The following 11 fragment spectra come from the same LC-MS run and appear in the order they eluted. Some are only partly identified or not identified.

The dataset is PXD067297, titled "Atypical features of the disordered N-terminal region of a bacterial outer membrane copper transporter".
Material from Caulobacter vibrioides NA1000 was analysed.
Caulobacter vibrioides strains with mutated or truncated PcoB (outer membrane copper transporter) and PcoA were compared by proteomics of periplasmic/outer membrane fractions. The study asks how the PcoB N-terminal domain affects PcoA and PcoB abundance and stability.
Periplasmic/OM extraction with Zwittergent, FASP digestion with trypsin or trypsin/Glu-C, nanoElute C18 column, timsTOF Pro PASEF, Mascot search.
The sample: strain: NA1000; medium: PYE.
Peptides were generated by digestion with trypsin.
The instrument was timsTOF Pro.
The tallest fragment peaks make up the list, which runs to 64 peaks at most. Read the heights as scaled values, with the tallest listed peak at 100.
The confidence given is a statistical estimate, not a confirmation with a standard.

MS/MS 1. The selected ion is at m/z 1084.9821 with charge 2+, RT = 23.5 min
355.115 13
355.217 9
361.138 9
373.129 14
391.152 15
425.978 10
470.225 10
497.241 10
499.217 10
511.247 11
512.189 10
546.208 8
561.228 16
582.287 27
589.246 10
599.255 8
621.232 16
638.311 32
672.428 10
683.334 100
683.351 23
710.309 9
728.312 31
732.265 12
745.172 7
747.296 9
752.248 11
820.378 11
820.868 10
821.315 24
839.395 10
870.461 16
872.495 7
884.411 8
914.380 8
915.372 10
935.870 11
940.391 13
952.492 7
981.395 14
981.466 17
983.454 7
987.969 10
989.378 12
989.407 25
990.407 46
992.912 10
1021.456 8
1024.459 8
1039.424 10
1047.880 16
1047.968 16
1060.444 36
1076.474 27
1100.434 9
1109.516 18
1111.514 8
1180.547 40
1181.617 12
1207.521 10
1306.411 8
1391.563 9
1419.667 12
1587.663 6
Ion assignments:
621.23 y6
821.32 y8
989.41 y10
1060.44 y11
1587.66 y16
582.29 b7
683.33 b8
1109.52 b12
1180.55 b13
1419.67 b16
732.27 y7-18
1076.47 precursor-17^2+
470.23 int. PAAET
Suggested sequence: AAPAAAETPAEEAPAAETEEGEG
Chance of being right: 90%
Peptide ends: one end was not made by the enzyme

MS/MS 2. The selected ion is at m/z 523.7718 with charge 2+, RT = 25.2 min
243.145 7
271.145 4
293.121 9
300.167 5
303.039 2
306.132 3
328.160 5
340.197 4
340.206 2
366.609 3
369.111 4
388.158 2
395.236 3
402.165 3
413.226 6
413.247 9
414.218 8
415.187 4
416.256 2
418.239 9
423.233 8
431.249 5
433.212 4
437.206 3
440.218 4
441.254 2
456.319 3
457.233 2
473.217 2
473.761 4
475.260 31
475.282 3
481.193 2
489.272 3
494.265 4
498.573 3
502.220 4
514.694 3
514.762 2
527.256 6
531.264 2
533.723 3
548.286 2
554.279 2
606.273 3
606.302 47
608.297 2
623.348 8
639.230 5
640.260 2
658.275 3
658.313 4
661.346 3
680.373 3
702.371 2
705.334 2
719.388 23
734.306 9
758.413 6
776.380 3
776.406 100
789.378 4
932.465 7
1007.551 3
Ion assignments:
418.24 y4
475.26 y5
606.30 y6
719.39 y7
776.41 y8
271.15 b4
328.16 b5
441.25 b6
702.37 y7-17
423.23 b6-18
554.28 b7-18
243.15 a4
300.17 a5
413.25 a6
514.76 precursor-18^2+
Suggested sequence: GGGVGLMGATAR
Chance of being right: 90%
Peptide ends: one end was not made by the enzyme

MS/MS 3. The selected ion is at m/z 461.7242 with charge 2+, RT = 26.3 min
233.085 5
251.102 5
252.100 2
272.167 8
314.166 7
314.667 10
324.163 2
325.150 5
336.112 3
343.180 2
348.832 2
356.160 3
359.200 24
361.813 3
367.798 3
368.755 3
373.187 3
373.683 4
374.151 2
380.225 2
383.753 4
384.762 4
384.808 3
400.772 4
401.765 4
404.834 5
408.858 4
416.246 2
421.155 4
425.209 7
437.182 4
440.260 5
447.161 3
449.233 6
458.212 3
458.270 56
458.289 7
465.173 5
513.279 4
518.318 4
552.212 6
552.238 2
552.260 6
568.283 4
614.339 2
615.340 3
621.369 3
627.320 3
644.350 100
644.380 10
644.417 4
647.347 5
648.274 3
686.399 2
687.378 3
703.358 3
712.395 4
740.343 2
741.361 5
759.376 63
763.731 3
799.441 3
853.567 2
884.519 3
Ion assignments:
272.17 y2
359.20 y3
458.27 y4
644.35 y5
759.38 y6
465.17 b3
440.26 y4-18
627.32 y5-17
314.17 y5-17^2+
741.36 y6-18
447.16 b3-18
251.10 a2
437.18 a3
373.19 int. WVS
Suggested sequence: YDWVSPR
Chance of being right: 99%
Peptide ends: one end was not made by the enzyme

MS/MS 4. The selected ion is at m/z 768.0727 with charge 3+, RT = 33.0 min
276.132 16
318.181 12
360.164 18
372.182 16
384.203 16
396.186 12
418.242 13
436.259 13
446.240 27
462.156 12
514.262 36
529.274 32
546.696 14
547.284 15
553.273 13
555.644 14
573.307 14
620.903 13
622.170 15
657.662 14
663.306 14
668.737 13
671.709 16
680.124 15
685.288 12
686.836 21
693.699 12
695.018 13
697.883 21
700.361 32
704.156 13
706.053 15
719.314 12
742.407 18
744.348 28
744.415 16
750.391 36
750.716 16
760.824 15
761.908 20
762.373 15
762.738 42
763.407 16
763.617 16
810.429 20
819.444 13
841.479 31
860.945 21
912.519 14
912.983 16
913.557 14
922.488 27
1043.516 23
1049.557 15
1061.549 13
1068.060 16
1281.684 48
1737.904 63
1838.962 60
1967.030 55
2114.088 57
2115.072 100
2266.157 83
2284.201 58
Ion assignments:
742.41 y8
841.48 y9
912.52 y10
318.18 b3
446.24 b4
547.28 b5
762.37 b7
1281.68 y14-18
697.88 y15-18^2+
761.91 y17-18^2+
1737.90 y19-18
1838.96 y20-18
1967.03 y21-18
2114.09 y22-18
2115.07 y22-17
529.27 b5-18
1043.52 b11-17
418.24 a4
276.13 int. FQ
Suggested sequence: AVFQTTNAGLGQTTAVGIGGDPVK
Chance of being right: 90%
Peptide ends: one end was not made by the enzyme

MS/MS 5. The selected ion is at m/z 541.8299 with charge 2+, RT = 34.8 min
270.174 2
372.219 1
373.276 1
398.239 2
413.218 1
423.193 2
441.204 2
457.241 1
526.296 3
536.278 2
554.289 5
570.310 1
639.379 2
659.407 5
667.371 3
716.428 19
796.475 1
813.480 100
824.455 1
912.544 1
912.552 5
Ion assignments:
373.28 y3
659.41 y7
716.43 y8
813.48 y9
912.55 y10
398.24 y9-18^2+
Suggested sequence: GIVPGGGTALLK
Chance of being right: 90%
Peptide ends: one end was not made by the enzyme

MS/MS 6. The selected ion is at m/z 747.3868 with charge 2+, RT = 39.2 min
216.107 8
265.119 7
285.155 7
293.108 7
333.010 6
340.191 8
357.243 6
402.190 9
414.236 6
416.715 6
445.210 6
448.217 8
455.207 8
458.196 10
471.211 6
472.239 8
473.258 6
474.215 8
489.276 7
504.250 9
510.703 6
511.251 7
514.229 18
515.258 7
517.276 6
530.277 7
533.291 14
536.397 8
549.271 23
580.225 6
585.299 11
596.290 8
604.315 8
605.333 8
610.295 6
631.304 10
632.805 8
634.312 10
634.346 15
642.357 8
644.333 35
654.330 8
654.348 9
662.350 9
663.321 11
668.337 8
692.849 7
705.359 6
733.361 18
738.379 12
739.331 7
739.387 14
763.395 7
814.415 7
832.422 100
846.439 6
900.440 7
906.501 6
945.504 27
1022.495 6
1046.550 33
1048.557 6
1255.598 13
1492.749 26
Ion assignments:
533.29 y5
832.42 y8
416.72 y8^2+
945.50 y9
473.26 y9^2+
1046.55 y10
285.16 b3
448.22 b4
549.27 b5
662.35 b6
814.42 y8-18
644.33 b6-18
738.38 precursor-18^2+
265.12 int. YT
Suggested sequence: GLNYTLPMASAQ[Deamidated]VK
Chance of being right: 80%

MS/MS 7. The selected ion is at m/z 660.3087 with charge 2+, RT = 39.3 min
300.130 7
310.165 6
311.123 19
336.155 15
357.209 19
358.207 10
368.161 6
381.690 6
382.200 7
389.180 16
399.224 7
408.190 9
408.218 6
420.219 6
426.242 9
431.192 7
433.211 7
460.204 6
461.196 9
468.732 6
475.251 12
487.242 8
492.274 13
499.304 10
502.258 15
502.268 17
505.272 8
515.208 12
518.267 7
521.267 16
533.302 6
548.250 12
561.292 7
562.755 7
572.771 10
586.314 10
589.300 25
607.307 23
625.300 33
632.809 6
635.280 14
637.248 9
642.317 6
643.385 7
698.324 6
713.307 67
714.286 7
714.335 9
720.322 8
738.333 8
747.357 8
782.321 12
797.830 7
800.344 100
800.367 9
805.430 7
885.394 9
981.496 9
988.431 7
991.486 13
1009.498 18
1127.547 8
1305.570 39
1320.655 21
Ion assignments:
311.12 y2
515.21 y4
713.31 y6
800.34 y7
357.21 b4
607.31 b6
1009.50 b10
782.32 y7-18
502.27 b5-18
589.30 b6-18
991.49 b10-18
981.50 a10
368.16 int. FGY
Suggested sequence: ATIAYSPTFGYE
Chance of being right: 80%

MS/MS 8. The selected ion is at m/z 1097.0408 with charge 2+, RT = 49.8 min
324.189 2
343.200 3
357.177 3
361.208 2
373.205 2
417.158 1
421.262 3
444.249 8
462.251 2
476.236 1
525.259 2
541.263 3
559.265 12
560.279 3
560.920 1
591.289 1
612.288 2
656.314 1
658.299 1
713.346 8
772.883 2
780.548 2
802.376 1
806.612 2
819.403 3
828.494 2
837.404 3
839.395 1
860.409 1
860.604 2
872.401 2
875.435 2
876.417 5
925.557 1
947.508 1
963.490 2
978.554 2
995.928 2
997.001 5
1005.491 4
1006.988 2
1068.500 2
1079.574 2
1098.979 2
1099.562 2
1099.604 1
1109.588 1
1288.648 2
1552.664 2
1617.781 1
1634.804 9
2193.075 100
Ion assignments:
361.21 y3
476.24 y4
837.40 y7
1634.80 y15
875.44 y16^2+
373.21 b4
444.25 b5
559.27 b6
656.31 b7
713.35 b8
343.20 y3-18
819.40 y7-18
1068.50 y9-17
1617.78 y15-17
541.26 b6-18
2193.08 precursor
357.18 int. GLAD
Suggested sequence: TTGLADPGPVAQTFFVDDDVK
Chance of being right: 90%
Peptide ends: one end was not made by the enzyme

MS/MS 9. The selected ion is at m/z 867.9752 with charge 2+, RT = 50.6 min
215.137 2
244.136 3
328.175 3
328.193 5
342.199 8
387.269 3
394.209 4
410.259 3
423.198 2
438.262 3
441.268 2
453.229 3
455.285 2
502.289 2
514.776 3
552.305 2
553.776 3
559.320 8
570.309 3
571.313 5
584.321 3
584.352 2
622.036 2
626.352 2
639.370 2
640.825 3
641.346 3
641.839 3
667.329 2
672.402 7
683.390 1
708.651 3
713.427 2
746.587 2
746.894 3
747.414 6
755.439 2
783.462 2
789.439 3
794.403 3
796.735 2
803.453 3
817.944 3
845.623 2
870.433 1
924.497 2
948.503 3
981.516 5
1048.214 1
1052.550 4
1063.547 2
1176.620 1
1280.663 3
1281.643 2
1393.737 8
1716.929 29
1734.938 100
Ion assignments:
387.27 y3
502.29 y4
559.32 y5
672.40 y6
924.50 y8
981.52 y9
1052.55 y10
1280.66 y12
640.83 y12^2+
1393.74 y13
803.45 y15^2+
342.20 b3
455.29 b4
570.31 b5
683.39 b6
948.50 b9
1063.55 b10
1176.62 b11
552.31 b5-18
215.14 a2
1734.94 precursor
423.20 int. GHDI
441.27 int. LVID
Suggested sequence: ELVIDLAGHDIGDVIR
Chance of being right: 99%
Peptide ends: one end was not made by the enzyme

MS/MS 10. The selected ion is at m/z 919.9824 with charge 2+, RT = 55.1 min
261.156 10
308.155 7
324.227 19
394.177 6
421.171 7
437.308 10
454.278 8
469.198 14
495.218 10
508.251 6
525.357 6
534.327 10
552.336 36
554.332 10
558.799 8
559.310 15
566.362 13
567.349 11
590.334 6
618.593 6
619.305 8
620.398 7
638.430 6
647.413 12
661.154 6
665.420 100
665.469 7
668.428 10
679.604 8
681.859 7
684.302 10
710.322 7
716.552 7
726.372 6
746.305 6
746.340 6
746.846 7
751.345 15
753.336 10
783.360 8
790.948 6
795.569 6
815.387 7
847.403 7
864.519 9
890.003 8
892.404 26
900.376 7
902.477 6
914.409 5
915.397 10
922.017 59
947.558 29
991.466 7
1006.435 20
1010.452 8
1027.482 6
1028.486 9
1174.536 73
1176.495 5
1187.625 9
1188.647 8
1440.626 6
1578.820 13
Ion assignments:
892.40 y8
1006.44 y9
1174.54 y11
552.34 b5
665.42 b6
947.56 b9
1578.82 b15
308.16 b3-18
534.33 b5-18
647.41 b6-18
324.23 int. PLL
495.22 int. PANPD
Suggested sequence: EVPLLIPANPDNAAYLE
Chance of being right: 90%
Peptide ends: one end was not made by the enzyme

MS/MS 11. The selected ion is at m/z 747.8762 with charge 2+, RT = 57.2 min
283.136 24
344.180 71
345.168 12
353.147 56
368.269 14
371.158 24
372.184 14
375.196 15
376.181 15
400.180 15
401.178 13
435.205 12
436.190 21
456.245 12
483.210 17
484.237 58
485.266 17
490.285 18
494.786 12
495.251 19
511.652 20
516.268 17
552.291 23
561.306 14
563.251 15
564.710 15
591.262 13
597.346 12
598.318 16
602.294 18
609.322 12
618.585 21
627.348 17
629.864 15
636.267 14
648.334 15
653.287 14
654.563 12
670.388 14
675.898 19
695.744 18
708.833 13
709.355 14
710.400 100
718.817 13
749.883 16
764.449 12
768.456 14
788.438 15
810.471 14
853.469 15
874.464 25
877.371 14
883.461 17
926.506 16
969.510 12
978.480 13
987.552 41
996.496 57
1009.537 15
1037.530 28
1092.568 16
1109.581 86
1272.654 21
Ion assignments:
371.16 b4
484.24 b5
710.40 b7
996.50 b10
1109.58 b11
1272.65 b12
353.15 b4-18
978.48 b10-18
1092.57 b11-17
456.25 a5
400.18 int. LGDN
Suggested sequence: DPSALILGDNIYFG
Chance of being right: 65%